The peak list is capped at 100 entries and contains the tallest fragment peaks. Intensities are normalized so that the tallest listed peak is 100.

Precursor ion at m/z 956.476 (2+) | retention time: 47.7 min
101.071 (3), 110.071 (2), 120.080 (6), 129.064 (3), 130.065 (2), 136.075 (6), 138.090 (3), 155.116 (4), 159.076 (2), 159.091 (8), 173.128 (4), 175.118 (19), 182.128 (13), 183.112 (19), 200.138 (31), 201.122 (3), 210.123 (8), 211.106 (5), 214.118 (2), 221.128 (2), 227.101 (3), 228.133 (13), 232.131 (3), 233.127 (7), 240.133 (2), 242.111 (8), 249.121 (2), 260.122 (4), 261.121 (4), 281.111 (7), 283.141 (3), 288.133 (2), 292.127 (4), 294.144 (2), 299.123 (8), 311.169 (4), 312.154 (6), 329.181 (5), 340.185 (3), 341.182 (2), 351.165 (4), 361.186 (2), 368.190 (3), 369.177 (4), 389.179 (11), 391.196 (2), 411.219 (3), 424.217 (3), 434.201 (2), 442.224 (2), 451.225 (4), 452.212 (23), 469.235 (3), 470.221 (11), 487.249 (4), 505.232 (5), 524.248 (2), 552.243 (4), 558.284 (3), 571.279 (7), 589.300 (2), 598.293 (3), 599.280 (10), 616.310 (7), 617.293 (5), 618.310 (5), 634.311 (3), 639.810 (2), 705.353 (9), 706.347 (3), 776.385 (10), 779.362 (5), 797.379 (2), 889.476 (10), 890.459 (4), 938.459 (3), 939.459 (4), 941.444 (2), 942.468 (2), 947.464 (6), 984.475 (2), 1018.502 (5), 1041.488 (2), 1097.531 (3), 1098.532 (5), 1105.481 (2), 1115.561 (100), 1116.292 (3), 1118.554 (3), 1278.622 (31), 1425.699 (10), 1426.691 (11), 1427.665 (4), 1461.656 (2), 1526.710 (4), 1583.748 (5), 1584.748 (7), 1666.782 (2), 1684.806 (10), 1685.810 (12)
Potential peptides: {"QVTGTFYPELASLNTDR": 0.99}
Modified residues: none; Monoisotopic mass: 1910.9374 Da; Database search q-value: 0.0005; Observed mass: 1910.937 Da; Order not shown by the fragments: Q1-V2, G4-T5, T15-D16
Interpreted peaks:
101.071,a1
120.080,Imm-F
136.075,Imm-Y
159.076,int. TG
173.128,int. VT-28
175.118,y1
183.112,int. VT-18
200.138,a2
201.122,int. VT
210.123,b2-18
211.106,b2-17
221.128,int. TF-28
227.101,int. PE
228.133,b2
233.127,int. YP-28
242.111,int. TGT-18
249.121,int. TF
260.122,int. TGT
261.121,int. YP
311.169,b3-18
312.154,b3-17
329.181,b3
340.185,int. PEL
368.190,b4-18
369.177,b4-17
391.196,y3
411.219,int. PELA
469.235,b5-18
470.221,b5-17
487.249,b5
505.232,y4
558.284,y10(2+)
616.310,b6-18
617.293,b6-17
618.310,y5
634.311,b6
639.810,y11(2+)
705.353,y6
776.385,y7
779.362,b7-18
797.379,b7
889.476,y8
947.464,parent-18(2+)
1018.502,y9
1098.532,y10-17
1115.561,y10
1118.554,b10-18
1278.622,y11
1425.699,y12
1426.691,y12 iso1
1583.748,y14
1584.748,y14 iso1
1666.782,y15-18
1684.806,y15
1685.810,y15 iso1

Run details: The digest was prepared with trypsin. Instrument for these spectra: Q Exactive HF-X.